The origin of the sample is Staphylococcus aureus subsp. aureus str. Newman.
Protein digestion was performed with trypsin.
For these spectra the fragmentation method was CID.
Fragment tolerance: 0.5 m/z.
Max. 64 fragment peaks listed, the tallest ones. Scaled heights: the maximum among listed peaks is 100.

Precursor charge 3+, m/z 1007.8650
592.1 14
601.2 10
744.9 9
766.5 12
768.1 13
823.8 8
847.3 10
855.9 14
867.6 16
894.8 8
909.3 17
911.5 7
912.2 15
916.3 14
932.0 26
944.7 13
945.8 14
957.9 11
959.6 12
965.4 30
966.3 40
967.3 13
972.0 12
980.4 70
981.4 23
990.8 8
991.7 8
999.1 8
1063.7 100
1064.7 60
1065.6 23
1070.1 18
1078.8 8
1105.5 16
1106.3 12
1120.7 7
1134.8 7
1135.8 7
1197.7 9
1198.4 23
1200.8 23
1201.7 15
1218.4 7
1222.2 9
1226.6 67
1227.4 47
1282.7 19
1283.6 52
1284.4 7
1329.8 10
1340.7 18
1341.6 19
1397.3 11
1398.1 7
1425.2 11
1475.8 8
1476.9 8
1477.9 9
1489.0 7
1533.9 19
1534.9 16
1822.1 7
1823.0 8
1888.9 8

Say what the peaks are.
[(766.5, "y(6)"), (867.6, "y(7)"), (1063.7, "y(9)"), (1200.8, "y(10)"), (1329.8, "y(11)"), (1476.9, "y(12)"), (1533.9, "y(13)"), (909.3, "y(16)^2"), (944.7, "y(17)^2"), (1105.5, "y(20)^2"), (1197.7, "y(22)^2"), (1226.6, "y(23)^2"), (1282.7, "y(24)^2"), (855.9, "y(24)^3"), (965.4, "y(27)^3"), (1134.8, "b(11)"), (1489.0, "b(15)"), (744.9, "b(15)^2"), (847.3, "b(17)^2"), (1822.1, "b(18)"), (911.5, "b(18)^2"), (980.4, "b(19)^2"), (1064.7, "y(9)+i"), (1201.7, "y(10)+i"), (1477.9, "y(12)+i"), (1534.9, "y(13)+i"), (1823.0, "b(18)+i")]

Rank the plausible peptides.
KTLDIGGQALHAGLIGFEHPVTGEYIER
Confidence: 99%